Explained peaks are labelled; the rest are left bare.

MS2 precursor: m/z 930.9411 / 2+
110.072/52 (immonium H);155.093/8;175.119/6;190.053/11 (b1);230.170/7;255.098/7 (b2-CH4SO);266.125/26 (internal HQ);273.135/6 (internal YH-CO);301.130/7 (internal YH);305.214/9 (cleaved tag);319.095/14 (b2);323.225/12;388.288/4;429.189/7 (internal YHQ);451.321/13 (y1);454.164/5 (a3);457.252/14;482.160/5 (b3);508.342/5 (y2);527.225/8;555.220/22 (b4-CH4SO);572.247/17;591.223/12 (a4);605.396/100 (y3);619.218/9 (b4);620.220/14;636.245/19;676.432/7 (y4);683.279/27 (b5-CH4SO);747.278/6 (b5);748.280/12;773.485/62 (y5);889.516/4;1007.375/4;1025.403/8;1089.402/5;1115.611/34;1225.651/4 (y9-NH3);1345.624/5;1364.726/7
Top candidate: (+42.01)-M(+15.99)EYHQPEDPAPGK(+304.21) - very high
Chemical formula: C75[13C]7H122N18[15N]2O27S | Monoisotopic mass: 1859.8685 Da | Intensity explained: 69% | Protein match: Ubiquitin carboxyl-terminal hydrolase MINDY-1 (MINDY1, Q8N5J2) | Location: 1-13 | Residues whose order the peaks leave open: P6-D8

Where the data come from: The sample was sourced from Homo sapiens. Digestion: trypsin. Mass spectrometer used: Q Exactive HF-X. The peak lists were processed by MaxQuant, which moves fragments of known charge to their 1+ m/z.